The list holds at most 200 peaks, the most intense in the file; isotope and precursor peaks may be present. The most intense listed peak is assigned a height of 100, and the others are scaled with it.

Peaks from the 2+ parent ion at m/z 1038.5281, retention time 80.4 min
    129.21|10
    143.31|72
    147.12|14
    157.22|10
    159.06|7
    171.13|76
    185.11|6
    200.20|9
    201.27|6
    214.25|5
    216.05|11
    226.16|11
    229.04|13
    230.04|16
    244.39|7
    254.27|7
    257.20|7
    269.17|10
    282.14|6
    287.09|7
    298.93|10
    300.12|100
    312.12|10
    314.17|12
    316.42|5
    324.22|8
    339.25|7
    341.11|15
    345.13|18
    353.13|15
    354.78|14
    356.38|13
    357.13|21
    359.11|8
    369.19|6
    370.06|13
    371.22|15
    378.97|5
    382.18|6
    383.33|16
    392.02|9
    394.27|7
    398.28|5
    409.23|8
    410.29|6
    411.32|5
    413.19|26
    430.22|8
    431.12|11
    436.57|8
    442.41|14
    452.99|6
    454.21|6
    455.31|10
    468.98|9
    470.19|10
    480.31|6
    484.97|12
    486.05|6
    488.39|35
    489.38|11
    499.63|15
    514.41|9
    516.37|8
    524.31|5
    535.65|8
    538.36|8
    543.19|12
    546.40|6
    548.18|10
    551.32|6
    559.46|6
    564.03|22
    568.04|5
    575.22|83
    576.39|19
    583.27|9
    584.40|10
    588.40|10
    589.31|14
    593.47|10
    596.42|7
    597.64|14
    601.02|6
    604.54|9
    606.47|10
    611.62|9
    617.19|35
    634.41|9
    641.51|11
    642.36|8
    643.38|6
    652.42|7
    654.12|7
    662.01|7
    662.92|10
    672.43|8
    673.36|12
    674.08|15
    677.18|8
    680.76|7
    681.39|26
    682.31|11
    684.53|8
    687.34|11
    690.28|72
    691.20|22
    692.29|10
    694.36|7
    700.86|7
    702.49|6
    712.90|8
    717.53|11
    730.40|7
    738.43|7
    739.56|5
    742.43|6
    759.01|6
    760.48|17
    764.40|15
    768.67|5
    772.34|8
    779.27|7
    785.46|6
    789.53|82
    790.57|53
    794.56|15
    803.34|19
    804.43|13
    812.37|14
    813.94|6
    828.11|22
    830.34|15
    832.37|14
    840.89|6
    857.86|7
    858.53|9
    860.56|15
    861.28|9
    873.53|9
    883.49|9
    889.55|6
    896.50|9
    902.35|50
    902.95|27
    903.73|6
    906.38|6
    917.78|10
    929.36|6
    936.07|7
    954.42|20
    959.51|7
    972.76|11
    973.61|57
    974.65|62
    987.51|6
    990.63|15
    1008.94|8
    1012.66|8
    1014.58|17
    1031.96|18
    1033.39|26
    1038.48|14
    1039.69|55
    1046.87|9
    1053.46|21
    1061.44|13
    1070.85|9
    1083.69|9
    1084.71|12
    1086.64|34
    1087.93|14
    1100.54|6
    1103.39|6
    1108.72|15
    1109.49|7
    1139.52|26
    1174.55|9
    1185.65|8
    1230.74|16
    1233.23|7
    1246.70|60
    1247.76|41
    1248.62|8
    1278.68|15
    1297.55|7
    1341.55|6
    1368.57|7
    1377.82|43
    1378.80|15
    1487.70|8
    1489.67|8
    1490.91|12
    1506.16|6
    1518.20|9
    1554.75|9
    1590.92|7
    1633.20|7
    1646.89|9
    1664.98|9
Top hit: AVELGTQMC(+57.02)IAIVDSGGNLK
Confidence: almost certain
Other contenders: -
Modified residues: carbamidomethylation on C9 | Calculated mass: 2075.0391 Da | Explained intensity: 39% | From protein: Formaldehyde-sensing protein EfgA (efgA, P0DX96) | Residues: 19-38 | Neutral mass: 2075.042 Da | Residues whose order the peaks leave open: A1-V2, T6-Q7, G17-L19
Peak labels: [(147.12, "y1 +K"), (431.12, "y4 +GNL"), (488.39, "y5 +G"), (575.22, "y6 +S"), (690.28, "y7 +D"), (789.53, "y8 +V"), (902.35, "y9 +I"), (973.61, "y10 +A"), (1086.64, "y11 +I"), (1246.70, "y12 +C(+57.02)"), (1377.82, "y13 +M"), (171.13, "b2 +AV"), (300.12, "b3 +E"), (413.19, "b4 +L"), (470.19, "b5 +G"), (830.34, "b8 +TQM"), (990.63, "b9 +C(+57.02)"), (1174.55, "b11 +IA"), (129.21, "y1-H2O"), (672.43, "y7-H2O"), (673.36, "y7-NH3"), (1487.70, "y14-H2O"), (282.14, "b3-H2O"), (681.39, "b7-H2O"), (812.37, "b8-H2O"), (1368.57, "b13-H2O"), (143.31, "a2"), (489.38, "y5 M+1"), (576.39, "y6 M+1"), (691.20, "y7 M+1"), (790.57, "y8 M+1"), (1247.76, "y12 M+1"), (1378.80, "y13 M+1")]

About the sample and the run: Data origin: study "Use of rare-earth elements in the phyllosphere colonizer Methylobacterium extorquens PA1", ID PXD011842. Sampled organism(s): Methylorubrum extorquens PA1. Conditions of this sample: strain: PA1; material: bacterial cells. Enzyme: trypsin. Acquisition details: instrument Orbitrap Fusion, fragmentation HCD. Fragment m/z values are accurate only to about 0.5.